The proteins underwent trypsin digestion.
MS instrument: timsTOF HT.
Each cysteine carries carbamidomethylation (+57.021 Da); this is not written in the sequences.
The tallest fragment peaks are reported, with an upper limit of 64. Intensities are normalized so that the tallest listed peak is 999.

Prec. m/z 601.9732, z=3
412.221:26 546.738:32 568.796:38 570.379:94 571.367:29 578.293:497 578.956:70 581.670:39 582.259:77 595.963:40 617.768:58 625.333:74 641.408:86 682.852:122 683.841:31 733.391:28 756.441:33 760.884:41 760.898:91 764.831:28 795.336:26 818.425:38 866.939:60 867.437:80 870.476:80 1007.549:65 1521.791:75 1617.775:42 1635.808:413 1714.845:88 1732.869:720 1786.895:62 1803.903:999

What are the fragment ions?
570.38 y5, 641.41 y6, 756.44 y7, 870.48 y8, 1007.55 y9, 568.80 y10++, 625.33 y11++, 682.85 y12++, 760.90 y14++, 1635.81 y15, 1732.87 y16, 866.94 y16++, 578.29 y16+++, 582.26 b11++, 617.77 b12++, 1617.78 y15-H2O, 1714.85 y16-H2O, 595.96 parent-H2O+++, 1803.90 parent, 867.44 y16++ M+1

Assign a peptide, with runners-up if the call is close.
APDGVDIEHNDAPGLKR
Probability correct: 99%